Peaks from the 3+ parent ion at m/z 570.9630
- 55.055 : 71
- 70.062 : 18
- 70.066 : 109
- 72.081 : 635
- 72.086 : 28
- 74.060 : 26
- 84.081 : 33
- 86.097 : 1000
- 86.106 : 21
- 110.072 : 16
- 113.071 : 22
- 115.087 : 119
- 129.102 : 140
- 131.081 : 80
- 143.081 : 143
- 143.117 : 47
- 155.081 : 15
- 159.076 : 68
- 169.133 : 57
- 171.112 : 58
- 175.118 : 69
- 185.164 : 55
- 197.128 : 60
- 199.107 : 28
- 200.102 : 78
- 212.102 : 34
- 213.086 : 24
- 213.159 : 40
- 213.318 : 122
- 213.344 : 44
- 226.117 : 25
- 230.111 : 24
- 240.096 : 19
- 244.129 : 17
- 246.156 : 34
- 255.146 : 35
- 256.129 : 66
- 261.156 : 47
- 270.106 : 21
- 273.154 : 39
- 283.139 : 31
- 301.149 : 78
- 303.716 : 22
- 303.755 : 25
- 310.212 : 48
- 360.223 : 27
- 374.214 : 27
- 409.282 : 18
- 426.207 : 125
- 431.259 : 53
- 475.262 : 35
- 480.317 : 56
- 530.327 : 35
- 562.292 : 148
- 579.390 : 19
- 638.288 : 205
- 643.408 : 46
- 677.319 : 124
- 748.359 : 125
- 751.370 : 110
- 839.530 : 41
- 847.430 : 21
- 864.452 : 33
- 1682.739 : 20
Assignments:
imm. P 70.07
imm. V 72.08
imm. T 74.06
imm. L/I 86.10
internal VA-CO 143.12
internal PG 155.08
internal VA 171.11
y1 175.12
internal LV-CO 185.16
internal TQ-H2O 212.10
internal DP 213.09
internal LV 213.16
internal TQ 230.11
y2 246.16
internal PGD 270.11
y3 374.21
b4 426.21
y4 475.26
y5 562.29
b6 638.29
y6 677.32
y7 748.36
b7 751.37
y8 847.43
b8 864.45
Likeliest peptide: RPGDPDILVADSTQAR (99%)
Modified residues: none
Molecular formula: C71H119N23O26
Intensity explained: 62%
Bond coverage: 11 of 15
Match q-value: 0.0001
Organism: Fructobacillus tropaeoli
Likely also present: AAGTPVIVAVNK (2+), giving b2 143.08, b3 200.10, y2 261.16, b4 301.15, y3 360.22, y4 431.26, y5 530.33, y6 643.41, y8 839.53

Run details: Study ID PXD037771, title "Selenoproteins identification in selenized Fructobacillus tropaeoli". The sample analysed here came from Fructobacillus tropaeoli. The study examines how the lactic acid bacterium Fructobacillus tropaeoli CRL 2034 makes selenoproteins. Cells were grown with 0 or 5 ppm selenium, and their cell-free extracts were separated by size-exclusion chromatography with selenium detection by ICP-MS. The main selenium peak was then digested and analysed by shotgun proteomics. Sample conditions: strain: CRL 2034; material: cell-free extract; medium: MRSf; time: 24 h growth; extract: size-exclusion chromatography selenium peak fraction, trypsin digest. Digested with trypsin. Acquired on Q Exactive HF with HCD.